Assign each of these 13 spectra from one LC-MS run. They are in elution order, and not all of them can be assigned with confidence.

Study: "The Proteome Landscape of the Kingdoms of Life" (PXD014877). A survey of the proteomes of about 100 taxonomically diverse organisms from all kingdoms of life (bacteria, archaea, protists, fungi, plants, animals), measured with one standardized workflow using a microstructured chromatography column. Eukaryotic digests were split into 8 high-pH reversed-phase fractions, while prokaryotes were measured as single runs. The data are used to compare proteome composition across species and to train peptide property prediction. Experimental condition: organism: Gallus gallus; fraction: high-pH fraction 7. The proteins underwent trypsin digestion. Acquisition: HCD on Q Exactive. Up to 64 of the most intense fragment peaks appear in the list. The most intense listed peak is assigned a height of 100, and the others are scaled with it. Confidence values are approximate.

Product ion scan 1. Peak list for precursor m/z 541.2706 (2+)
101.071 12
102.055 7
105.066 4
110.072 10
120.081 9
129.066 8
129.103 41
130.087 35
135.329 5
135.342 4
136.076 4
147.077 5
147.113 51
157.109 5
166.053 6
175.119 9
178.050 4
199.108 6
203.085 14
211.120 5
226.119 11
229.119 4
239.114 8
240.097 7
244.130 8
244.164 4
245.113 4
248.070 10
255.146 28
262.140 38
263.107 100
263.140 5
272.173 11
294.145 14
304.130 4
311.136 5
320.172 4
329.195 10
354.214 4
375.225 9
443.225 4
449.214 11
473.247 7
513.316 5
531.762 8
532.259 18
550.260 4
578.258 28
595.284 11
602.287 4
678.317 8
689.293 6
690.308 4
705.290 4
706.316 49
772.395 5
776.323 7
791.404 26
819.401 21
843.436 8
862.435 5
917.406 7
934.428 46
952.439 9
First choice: RYEEQLDK with an M+1 precursor
Estimated probability: 99%
Other possibilities: -
Intensity explained: 53%
Matched peaks: 147.113 (y1+), 706.316 (b5+), 934.428 (b7+), 129.103 (y1-H2O+), 262.140 (y2+), 130.087 (y1-NH3+), 578.258 (b4+), 791.404 (a6+), 819.401 (b6+), 532.259 (precursor-NH3++), 101.071 (imm Q), 449.214 (b3+), 375.225 (y3+), 531.762 (precursor-H2O++), 244.130 (y2-H2O+), 678.317 (a5+), 917.406 (b7-NH3+), 102.055 (imm E), 689.293 (b5-NH3+), 320.172 (b2+), 229.119 (internal LD), 550.260 (a4+), 245.113 (y2-NH3+), 136.076 (imm Y)

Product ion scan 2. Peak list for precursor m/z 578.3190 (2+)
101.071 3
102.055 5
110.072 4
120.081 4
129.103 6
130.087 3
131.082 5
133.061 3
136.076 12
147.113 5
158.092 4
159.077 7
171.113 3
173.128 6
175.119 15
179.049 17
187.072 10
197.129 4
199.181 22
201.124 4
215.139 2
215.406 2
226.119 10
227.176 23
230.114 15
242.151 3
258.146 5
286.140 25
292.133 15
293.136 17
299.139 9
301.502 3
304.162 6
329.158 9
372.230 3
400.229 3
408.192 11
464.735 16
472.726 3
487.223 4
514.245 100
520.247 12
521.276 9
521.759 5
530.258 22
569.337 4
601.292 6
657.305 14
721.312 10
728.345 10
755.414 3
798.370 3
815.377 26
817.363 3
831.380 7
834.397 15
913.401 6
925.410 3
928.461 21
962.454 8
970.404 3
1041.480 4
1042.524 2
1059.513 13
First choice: ILISAHGNSSR with an M+1 precursor
Estimated probability: 99%
Other possibilities: -
Intensity explained: 31%
Matched peaks: 815.377 (y8+), 227.176 (b2+), 199.181 (a2+), 928.461 (y9+), 464.735 (y9++), 175.119 (y1+), 657.305 (y6+), 520.247 (y5+), 408.192 (y8++), 728.345 (y7+), 521.276 (y10++), 329.158 (y6++), 110.072 (imm H), 158.092 (y1-NH3+)

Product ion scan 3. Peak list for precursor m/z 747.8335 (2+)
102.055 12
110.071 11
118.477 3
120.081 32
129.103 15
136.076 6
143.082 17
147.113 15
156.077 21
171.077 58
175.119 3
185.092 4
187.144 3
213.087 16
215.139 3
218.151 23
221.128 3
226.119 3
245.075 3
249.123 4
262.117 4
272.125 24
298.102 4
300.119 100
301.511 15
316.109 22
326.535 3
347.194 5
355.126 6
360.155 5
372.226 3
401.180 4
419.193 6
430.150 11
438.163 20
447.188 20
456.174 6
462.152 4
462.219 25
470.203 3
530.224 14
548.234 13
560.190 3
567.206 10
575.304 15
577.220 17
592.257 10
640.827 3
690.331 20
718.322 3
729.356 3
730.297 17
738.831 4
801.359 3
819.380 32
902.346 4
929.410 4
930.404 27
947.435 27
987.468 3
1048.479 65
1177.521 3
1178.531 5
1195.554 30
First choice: (+26)-SGEFTQEDIDEAK
Estimated probability: 90%
Other possibilities: -
Precursor error: +0.2 ppm; Intensity explained: 71%
Matched peaks: 300.119 (b3+), 1048.479 (y9+), 171.077 (b2+), 819.380 (y7+), 120.081 (imm F), 1195.554 (y10+), 947.435 (y8+), 930.404 (y8-NH3+), 462.219 (y4+), 272.125 (a3+), 218.151 (y2+), 690.331 (y6+), 447.188 (b4+), 143.082 (a2+), 129.103 (y1-H2O+), 575.304 (y5+), 147.113 (y1+), 530.224 (b5-H2O+), 548.234 (b5+), 102.055 (imm E), 419.193 (a4+), 347.194 (y3+), 1178.531 (y10-NH3+), 902.346 (b8-H2O+), 249.123 (internal FT), 738.831 (precursor-H2O++), 801.359 (y7-H2O+), 245.075 (internal ED), 221.128 (internal FT-CO)

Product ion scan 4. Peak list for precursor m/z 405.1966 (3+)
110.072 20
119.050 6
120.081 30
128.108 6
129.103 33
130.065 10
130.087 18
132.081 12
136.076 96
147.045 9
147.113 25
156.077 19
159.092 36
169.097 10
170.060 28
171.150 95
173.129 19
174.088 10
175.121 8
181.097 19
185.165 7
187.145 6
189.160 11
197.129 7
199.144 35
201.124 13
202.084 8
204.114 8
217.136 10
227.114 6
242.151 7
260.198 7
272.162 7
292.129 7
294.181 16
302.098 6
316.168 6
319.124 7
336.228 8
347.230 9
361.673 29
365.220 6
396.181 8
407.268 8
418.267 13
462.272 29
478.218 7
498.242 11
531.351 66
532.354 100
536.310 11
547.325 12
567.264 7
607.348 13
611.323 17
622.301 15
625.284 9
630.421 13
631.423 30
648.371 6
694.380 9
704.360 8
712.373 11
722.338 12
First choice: YQLSPFNHAH
Estimated probability: 90%
Other possibilities: -
Precursor error: +0.3 ppm; Intensity explained: 22%
Matched peaks: 136.076 (imm Y), 120.081 (imm F), 361.673 (y6++), 110.072 (imm H), 156.077 (y1+), 722.338 (y6+), 625.284 (y5+), 396.181 (y7-H2O++), 292.129 (b2+), 478.218 (y4+), 567.264 (internal PFNHA), 227.114 (y2+)

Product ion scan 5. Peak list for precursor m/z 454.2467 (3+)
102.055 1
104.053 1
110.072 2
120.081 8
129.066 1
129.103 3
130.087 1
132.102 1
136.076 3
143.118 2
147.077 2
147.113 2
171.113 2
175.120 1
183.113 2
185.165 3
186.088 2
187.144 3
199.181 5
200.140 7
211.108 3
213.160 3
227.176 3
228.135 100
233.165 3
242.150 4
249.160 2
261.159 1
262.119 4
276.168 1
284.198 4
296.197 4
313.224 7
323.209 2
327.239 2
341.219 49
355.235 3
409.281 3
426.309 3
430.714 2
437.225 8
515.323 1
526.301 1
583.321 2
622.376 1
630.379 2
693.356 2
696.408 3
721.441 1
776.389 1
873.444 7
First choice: IFNIPGEK(cam)ETR
Estimated probability: 30%
Other possibilities: -
Matched peaks: 437.225 (y7++), 120.081 (imm F), 873.444 (y7+), 233.165 (a2+), 175.120 (y1+), 776.389 (y6+), 102.055 (imm E), 261.159 (b2+), 276.168 (y2+)

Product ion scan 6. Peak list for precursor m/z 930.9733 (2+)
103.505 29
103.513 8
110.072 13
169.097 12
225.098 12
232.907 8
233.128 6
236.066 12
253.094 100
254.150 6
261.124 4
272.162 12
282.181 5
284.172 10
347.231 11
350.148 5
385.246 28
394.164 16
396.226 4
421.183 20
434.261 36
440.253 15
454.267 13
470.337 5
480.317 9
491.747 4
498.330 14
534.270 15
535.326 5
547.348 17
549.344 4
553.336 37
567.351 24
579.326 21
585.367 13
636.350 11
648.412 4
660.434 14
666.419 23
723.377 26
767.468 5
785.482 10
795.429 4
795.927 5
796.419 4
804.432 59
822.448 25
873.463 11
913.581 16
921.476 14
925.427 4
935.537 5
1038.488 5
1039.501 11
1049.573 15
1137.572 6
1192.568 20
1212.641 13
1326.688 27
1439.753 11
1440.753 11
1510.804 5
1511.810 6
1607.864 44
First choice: DHPALNYNIVSGPPTHK with an M+1 precursor
Estimated probability: 99%
Other possibilities: -
Intensity explained: 53%
Matched peaks: 253.094 (b2+), 804.432 (y15++), 1607.864 (y15+), 1326.688 (y12+), 723.377 (y7+), 822.448 (y8+), 579.326 (y5+), 421.183 (b4+), 1049.573 (y10+), 534.270 (b5+), 921.476 (precursor-H2O++), 1212.641 (y11+), 110.072 (imm H), 225.098 (a2+), 169.097 (internal PA), 636.350 (y6+), 1440.753 (y13+ isotope), 1439.753 (y13+), 284.172 (y2+), 1137.572 (b10+), 1511.810 (y14+ isotope), 1038.488 (b9+), 1510.804 (y14+), 795.927 (y15-NH3++), 350.148 (b3+), 282.181 (internal PAL), 935.537 (y9+), 396.226 (internal PALN), 925.427 (b8+), 795.429 (y15-H2O++)

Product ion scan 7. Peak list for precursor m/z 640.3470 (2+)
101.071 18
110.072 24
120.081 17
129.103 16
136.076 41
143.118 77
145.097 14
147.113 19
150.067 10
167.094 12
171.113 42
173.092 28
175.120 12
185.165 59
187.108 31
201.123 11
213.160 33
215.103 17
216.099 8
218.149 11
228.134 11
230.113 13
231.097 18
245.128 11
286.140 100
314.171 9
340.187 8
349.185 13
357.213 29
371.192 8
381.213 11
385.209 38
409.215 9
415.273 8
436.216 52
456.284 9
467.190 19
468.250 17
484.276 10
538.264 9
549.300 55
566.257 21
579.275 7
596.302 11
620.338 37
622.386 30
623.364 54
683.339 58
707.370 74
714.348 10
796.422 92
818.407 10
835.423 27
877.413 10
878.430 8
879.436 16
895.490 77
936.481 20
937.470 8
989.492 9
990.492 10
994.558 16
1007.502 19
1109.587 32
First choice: GIDVVLSQSYAK
Estimated probability: 99%
Other possibilities: -
Precursor error: -2.0 ppm; Intensity explained: 56%
Matched peaks: 286.140 (b3+), 796.422 (y7+), 143.118 (a2+), 895.490 (y8+), 185.165 (internal VL-CO), 683.339 (y6+), 171.113 (b2+), 136.076 (imm Y), 385.209 (b4+), 213.160 (internal VL), 1109.587 (y10+), 187.108 (internal DV-CO), 357.213 (a4+), 147.113 (y1+), 101.071 (imm Q), 468.250 (y4+), 215.103 (internal DV), 994.558 (y9+), 129.103 (y1-H2O+), 596.302 (y5+), 201.123 (y2-NH3+), 218.149 (y2+), 381.213 (y3+), 484.276 (b5+), 314.171 (internal DVV), 456.284 (a5+), 216.099 (internal SQ), 579.275 (y5-NH3+)

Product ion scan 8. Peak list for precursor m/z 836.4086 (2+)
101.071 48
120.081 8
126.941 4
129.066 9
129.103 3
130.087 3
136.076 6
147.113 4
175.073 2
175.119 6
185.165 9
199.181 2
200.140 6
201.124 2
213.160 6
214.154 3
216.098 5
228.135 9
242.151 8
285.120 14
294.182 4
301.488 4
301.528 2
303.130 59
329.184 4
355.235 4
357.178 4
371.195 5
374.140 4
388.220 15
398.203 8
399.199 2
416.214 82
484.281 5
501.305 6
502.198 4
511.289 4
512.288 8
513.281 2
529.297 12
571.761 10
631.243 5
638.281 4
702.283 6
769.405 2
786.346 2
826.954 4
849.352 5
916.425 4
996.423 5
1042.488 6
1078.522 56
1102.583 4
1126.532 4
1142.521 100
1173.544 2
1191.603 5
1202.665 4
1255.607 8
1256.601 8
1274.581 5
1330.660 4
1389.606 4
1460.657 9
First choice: SSQLIPEM(ox)QEAFFK with an M+1 precursor
Estimated probability: 99%
Other possibilities: -
Intensity explained: 78%
Matched peaks: 1142.521 (y9+), 416.214 (b4+), 303.130 (b3+), 1078.522 (y9-CH4SO+), 101.071 (imm Q), 388.220 (a4+), 285.120 (b3-H2O+), 529.297 (b5+), 571.761 (y9++), 242.151 (internal QL), 1256.601 (y10+ isotope), 398.203 (b4-H2O+), 1255.607 (y10+), 512.288 (y4+), 120.081 (imm F), 501.305 (a5+), 702.283 (internal PEM(ox)QEA), 216.098 (internal SQ), 631.243 (internal PEM(ox)QE), 1191.603 (y10-CH4SO+), 147.113 (y1+), 511.289 (b5-H2O+), 329.184 (internal SQL), 916.425 (y7+), 502.198 (internal PEM(ox)Q), 374.140 (internal PEM(ox)), 355.235 (internal QLI), 294.182 (y2+), 129.103 (y1-H2O+), 214.154 (internal QL-CO), 130.087 (y1-NH3+), 175.073 (b2+)

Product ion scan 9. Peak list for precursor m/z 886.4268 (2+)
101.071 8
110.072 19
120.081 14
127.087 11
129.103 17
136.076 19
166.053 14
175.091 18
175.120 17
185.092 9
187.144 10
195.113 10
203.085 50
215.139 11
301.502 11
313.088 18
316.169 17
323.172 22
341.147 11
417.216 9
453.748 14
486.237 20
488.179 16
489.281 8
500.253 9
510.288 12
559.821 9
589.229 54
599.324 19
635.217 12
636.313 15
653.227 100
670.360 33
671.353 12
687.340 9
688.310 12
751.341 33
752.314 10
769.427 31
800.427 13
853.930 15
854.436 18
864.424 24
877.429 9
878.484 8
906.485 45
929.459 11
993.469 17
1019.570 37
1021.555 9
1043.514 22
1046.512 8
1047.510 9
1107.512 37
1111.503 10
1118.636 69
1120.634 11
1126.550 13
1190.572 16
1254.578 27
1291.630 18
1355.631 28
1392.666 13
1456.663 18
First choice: AMLTTFNEIDM(ox)SNIR
Estimated probability: 90%
Other possibilities: -
Precursor error: +6.2 ppm; Intensity explained: 32%
Matched peaks: 203.085 (b2+), 1107.512 (y9+), 751.341 (y6+), 1355.631 (y11+), 1254.578 (y10+), 864.424 (y7+), 1043.514 (y9-CH4SO+), 1456.663 (y12+), 175.091 (a2+), 1291.630 (y11-CH4SO+), 993.469 (y8+), 316.169 (b3+), 175.120 (y1+), 636.313 (y5+), 120.081 (imm F), 800.427 (y7-CH4SO+), 687.340 (y6-CH4SO+), 417.216 (b4+), 500.253 (b5-H2O+), 489.281 (y4+)

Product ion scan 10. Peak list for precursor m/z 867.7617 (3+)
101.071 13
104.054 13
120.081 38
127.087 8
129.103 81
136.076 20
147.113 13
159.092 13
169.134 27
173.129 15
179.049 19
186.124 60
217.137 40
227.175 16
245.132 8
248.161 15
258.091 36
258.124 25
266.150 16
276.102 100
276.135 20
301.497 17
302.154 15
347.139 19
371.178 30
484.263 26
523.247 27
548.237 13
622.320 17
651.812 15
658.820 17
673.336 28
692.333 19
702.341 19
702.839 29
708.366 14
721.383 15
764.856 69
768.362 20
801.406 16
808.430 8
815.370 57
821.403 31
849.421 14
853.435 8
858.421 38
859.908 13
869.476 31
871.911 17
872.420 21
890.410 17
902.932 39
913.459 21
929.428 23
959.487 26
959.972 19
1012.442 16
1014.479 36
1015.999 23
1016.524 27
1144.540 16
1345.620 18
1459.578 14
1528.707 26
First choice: EAPC(cam)ILIYIPDGHTK(cam)EMPTSGSK
Estimated probability: 20%
Other possibilities: EAPC(cam)ILIYIPDGH(cam)TKEMPTSGSK 10%
Too few site-determining ions to place the modification firmly.
Matched peaks under the best match: 129.103 (y1-H2O+), 764.856 (y14++), 902.932 (y16++), 821.403 (y15++), 959.487 (y17++), 1528.707 (y14+), 1015.999 (y18++), 136.076 (imm Y), 658.820 (y12++), 104.054 (imm M), 147.113 (y1+)

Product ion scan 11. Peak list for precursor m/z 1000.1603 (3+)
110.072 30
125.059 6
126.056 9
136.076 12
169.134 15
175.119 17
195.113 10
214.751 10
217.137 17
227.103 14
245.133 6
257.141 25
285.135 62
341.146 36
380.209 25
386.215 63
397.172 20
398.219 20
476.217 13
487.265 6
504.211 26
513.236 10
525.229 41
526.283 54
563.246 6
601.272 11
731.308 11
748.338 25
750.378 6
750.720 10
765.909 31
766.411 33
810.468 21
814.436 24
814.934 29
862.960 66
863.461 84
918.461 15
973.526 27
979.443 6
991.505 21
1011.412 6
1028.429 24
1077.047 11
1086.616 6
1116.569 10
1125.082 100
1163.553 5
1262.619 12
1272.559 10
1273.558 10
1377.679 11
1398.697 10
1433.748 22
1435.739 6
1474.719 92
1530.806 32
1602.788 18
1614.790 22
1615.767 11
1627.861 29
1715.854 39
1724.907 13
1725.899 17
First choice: LMPENYPPSDQPPPPSYIYGSQHLLR with an M+2 precursor
Estimated probability: 90%
Other possibilities: -
Intensity explained: 54%
Matched peaks: 1125.082 (y20++), 863.461 (y15++ isotope), 862.960 (y15++), 525.229 (internal PPSDQ), 341.146 (internal PEN), 766.411 (y13++ isotope), 1530.806 (y13+), 765.909 (y13++), 110.072 (imm H), 814.934 (y14++ isotope), 1627.861 (y14+), 973.526 (y8+), 504.211 (internal PENY), 748.338 (b6+), 814.436 (y14++), 1433.748 (y12+), 810.468 (y7+), 397.172 (internal PPSD), 175.119 (y1+), 1725.899 (y15+ isotope), 217.137 (a2+), 1724.907 (y15+), 136.076 (imm Y), 731.308 (b6-NH3+), 1273.558 (b11+ isotope), 1116.569 (y20-NH3++), 1272.559 (b11+), 245.133 (b2+), 1086.616 (y9+), 487.265 (y8++)

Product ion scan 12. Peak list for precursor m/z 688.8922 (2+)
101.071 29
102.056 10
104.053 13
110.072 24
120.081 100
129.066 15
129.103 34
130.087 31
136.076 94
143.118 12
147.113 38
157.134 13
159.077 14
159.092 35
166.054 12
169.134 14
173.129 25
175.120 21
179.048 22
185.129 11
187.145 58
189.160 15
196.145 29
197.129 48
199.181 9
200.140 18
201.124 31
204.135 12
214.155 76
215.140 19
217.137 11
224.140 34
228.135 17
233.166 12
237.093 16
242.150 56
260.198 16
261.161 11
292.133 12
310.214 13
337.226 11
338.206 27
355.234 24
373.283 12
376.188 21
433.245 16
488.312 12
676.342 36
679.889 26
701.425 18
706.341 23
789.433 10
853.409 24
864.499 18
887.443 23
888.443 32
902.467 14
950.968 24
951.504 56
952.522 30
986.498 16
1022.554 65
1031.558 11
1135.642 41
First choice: QLIASYNVDLLK
Estimated probability: 99%
Other possibilities: -
Precursor error: -0.9 ppm; Intensity explained: 46%
Matched peaks: 136.076 (imm Y), 214.155 (a2+), 1022.554 (y9+), 951.504 (y8+), 242.150 (b2+), 1135.642 (y10+), 147.113 (y1+), 129.103 (y1-H2O+), 224.140 (b2-H2O+), 130.087 (y1-NH3+), 101.071 (a1+), 338.206 (b3-NH3+), 679.889 (precursor-H2O++), 355.234 (b3+), 864.499 (y7+), 701.425 (y6+), 986.498 (b9-H2O+), 260.198 (y2+), 159.077 (internal AS), 157.134 (internal IA-CO), 488.312 (y4+), 373.283 (y3+), 185.129 (internal IA), 337.226 (b3-H2O+)

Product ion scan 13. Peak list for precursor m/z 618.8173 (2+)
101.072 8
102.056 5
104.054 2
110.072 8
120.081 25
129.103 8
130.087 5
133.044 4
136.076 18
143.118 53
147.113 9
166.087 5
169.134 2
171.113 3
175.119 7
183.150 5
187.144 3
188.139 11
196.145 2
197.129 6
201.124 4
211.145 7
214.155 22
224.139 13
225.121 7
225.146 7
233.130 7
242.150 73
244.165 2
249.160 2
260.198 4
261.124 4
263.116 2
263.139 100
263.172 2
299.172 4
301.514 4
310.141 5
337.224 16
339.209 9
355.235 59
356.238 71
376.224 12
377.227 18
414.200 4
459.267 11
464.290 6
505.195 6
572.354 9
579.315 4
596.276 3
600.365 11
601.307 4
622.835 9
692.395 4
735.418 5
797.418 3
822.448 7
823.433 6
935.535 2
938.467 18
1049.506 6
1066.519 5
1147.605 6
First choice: (cam)-LQDMLDGFIK
Estimated probability: 75%
Other possibilities: -
Matched peaks: 143.118 (a1+), 120.081 (imm F), 938.467 (y8+), 147.113 (y1+), 101.072 (imm Q), 129.103 (y1-H2O+), 1049.506 (y9-NH3+), 823.433 (y7+), 464.290 (y4+), 1066.519 (y9+), 130.087 (y1-NH3+), 692.395 (y6+), 579.315 (y5+), 260.198 (y2+), 299.172 (b2+), 414.200 (b3+), 171.113 (b1+), 104.054 (imm M)